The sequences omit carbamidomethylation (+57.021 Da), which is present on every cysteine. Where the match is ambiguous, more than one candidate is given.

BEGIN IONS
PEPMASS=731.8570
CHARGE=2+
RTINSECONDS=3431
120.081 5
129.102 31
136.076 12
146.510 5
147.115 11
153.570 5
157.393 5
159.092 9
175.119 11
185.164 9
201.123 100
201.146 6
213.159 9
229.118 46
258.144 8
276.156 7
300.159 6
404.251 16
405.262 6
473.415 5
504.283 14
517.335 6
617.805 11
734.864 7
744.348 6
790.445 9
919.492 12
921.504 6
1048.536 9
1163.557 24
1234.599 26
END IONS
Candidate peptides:
  DIADEESWIKEK | 99%
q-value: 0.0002
Observed mass: 1461.699 Da
Residues the ladder does not order: D1-I2, S7-W8
Peak labels: y1-H2O (129.102); y1 (147.115); Imm-W (159.092); a2 (201.123); b2 (229.118); y2-H2O (258.144); y2 (276.156); b3 (300.159); y3 (404.251); y4 (517.335); y10^2 (617.805); y6 (790.445); y7 (919.492); y8 (1048.536); y9 (1163.557); y10 (1234.599)

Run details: The digest was prepared with trypsin. Data acquired on Q Exactive HF.